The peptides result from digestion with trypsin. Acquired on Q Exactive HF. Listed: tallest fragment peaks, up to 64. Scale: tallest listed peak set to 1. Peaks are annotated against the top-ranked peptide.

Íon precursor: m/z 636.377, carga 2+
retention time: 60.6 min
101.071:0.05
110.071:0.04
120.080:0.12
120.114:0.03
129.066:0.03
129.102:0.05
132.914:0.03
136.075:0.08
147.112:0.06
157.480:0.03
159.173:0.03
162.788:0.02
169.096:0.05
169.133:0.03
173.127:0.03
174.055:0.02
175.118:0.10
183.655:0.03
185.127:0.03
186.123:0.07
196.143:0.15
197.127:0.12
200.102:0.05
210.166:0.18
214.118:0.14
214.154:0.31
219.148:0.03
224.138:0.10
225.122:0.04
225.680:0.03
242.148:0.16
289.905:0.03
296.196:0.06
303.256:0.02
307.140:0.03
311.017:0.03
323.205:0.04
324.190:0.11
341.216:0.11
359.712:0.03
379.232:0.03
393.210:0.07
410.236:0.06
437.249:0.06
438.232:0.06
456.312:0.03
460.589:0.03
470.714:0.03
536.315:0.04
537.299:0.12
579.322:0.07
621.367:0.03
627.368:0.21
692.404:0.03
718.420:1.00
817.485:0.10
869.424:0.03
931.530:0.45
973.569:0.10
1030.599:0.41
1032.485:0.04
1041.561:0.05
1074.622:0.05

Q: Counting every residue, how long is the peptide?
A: 11 residues long.

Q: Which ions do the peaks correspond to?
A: 175.118 = y1 +R | 621.367 = y5 | 718.420 = y6 +P | 359.712 = y6^2+ | 817.485 = y7 +V | 931.530 = y8 +N | 1030.599 = y9 +V | 242.148 = b2 +QL | 341.216 = b3 +V | 224.138 = b2-H2O | 225.122 = b2-NH3 | 323.205 = b3-H2O | 324.190 = b3-NH3 | 437.249 = b4-H2O | 438.232 = b4-NH3 | 536.315 = b5-H2O | 537.299 = b5-NH3 | 101.071 = a1 | 214.154 = a2 | 627.368 = precursor-H2O^2+ | 169.133 = int(VP-CO) | 186.123 = int(VN-CO) | 197.127 = int(VP) | 214.118 = int(VN) | 410.236 = int(VNVP) | 120.080 = imm(F)

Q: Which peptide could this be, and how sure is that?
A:
* QLVNVPSFIVR | very strong

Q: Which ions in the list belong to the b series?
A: b2 and b3.

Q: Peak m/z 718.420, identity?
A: Peak m/z 718.420 -> y6: the last 6 residues (PSFIVR), charge 1+.